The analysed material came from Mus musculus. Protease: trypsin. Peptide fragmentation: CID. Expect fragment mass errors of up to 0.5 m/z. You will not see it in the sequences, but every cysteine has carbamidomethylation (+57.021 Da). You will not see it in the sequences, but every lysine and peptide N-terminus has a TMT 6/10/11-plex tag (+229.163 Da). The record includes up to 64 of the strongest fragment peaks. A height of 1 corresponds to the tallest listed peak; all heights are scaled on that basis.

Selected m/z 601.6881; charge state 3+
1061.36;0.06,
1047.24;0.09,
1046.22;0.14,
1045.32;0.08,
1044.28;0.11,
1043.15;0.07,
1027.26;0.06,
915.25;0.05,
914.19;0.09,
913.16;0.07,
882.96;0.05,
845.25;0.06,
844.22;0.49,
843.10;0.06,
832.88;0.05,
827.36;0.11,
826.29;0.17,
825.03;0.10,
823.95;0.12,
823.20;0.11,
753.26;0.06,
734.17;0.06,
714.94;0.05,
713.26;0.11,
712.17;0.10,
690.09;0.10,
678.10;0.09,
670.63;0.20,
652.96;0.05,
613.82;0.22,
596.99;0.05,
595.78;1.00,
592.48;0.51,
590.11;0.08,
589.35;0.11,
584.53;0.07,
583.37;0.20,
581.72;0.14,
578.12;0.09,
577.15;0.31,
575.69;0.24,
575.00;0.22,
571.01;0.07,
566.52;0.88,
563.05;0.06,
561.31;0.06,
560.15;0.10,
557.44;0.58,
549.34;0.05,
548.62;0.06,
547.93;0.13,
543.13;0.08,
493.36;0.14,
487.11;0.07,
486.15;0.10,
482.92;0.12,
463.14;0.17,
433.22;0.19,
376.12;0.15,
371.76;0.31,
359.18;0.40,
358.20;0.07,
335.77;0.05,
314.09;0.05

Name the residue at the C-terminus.
Lysine (K)

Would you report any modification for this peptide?
No, none.

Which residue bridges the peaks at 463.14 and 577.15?
The gap is 114.01, which matches asparagine (N), residue mass 114.04.

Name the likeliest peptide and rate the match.
RLQDVSGQLNSK
Match confidence: 99%

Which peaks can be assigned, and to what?
y1+ (376.12), y2+ (463.14), y3+ (577.15), y4+ (690.09), y8+ (1061.36), y10++ (652.96), b3++ (314.09), b4++ (371.76), b7++ (493.36), b8++ (557.44), b9++ (613.82), b10++ (670.63), y3-NH3+ (560.15), parent-H2O+++ (595.78), y3+ isotope (578.12)

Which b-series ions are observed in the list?
b3, b4, b7, b8, b9 and b10.

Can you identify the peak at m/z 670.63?
m/z 670.63 is b10++: the first 10 residues (RLQDVSGQLN), charge 2+.

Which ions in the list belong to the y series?
y1, y2, y3, y4, y8 and y10.